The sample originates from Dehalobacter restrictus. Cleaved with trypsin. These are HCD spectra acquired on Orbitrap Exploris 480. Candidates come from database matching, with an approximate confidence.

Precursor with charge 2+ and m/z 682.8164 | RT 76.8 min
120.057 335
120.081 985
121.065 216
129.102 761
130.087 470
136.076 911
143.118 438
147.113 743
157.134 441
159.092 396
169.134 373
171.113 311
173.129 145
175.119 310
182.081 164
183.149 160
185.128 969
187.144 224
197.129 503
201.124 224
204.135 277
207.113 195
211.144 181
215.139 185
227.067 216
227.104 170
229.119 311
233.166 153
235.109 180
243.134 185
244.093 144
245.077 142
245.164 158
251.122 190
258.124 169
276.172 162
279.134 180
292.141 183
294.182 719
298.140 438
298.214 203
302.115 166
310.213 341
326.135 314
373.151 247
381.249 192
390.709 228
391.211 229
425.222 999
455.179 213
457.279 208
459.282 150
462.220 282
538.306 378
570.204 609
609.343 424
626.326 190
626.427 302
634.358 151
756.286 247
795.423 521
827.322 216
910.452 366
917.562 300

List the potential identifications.
(pyro)-QDVEDWAIMFK, probability 99%

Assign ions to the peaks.
| m/z | ion |
|---|---|
| 425.22 | y3 |
| 120.08 | imm. F |
| 129.10 | y1-H2O |
| 147.11 | y1 |
| 294.18 | y2 |
| 570.20 | b5 |
| 795.42 | y6 |
| 130.09 | y1-NH3 |
| 298.14 | a3 |
| 609.34 | y5 |
| 159.09 | imm. W |
| 538.31 | y4 |
| 910.45 | y7 |
| 326.14 | b3 |
| 373.15 | internal DWA |
| 756.29 | b6 |
| 227.07 | b2 |
| 827.32 | b7 |
| 455.18 | b4 |
| 276.17 | y2-H2O |

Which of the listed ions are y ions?
y1, y2, y3, y4, y5, y6 and y7.

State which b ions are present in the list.
b2, b3, b4, b5, b6 and b7.

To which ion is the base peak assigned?
Identity of m/z 425.222: y3 - the last 3 residues (MFK), charge 1+.

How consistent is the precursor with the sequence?
The m/z calculates to 682.8132, so the error is +4.7 ppm.